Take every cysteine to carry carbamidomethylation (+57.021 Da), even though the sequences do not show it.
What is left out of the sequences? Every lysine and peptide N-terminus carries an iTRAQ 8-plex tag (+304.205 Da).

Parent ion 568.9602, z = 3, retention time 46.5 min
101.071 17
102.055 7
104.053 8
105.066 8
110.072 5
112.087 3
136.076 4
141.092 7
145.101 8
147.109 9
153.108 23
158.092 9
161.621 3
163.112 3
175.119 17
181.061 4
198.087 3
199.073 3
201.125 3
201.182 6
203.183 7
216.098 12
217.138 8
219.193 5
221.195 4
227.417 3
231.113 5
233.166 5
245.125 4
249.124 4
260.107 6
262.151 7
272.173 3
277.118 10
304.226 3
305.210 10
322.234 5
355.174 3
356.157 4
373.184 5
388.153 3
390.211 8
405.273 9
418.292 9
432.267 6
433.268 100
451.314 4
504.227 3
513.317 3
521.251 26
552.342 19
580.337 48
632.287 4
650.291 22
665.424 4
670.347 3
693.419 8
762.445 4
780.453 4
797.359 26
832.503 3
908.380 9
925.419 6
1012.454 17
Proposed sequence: QFLSQFEMQSR [0.99]
Mods: only the fixed ones | Molecular formula: C68[13C]7H117N20[15N]O22S | Intensity explained: 73%
Fragment annotation:
101.071 → imm(Q)
102.055 → imm(E)
104.053 → imm(M)
112.087 → imm(R-NH3)
158.092 → y1-NH3
175.119 → y1
198.087 → int. SQ-H2O
201.125 → int. LS
216.098 → int. SQ
245.125 → y2-NH3
249.124 → int. FE-CO
260.107 → int. MQ
262.151 → y2
277.118 → int. FE
305.210 → tag ion
373.184 → y3-NH3
390.211 → y3
405.273 → a1
433.268 → b1
504.227 → y4-NH3
521.251 → y4
552.342 → a2
580.337 → b2
632.287 → y5-H2O
650.291 → y5
665.424 → a3
693.419 → b3
762.445 → b4-H2O
780.453 → b4
797.359 → y6
908.380 → y7-NH3
925.419 → y7
1012.454 → y8

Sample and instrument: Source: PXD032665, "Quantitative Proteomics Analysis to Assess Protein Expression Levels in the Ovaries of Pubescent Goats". The sample analysed here came from Capra hircus. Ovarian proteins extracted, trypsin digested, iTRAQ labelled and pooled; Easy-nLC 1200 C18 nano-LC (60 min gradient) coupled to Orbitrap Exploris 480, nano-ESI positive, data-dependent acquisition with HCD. Conditions of this sample: strain: Anhui white goat; material: ovary; itraq mix: prepubertal and pubertal ovaries. The digestion used trypsin.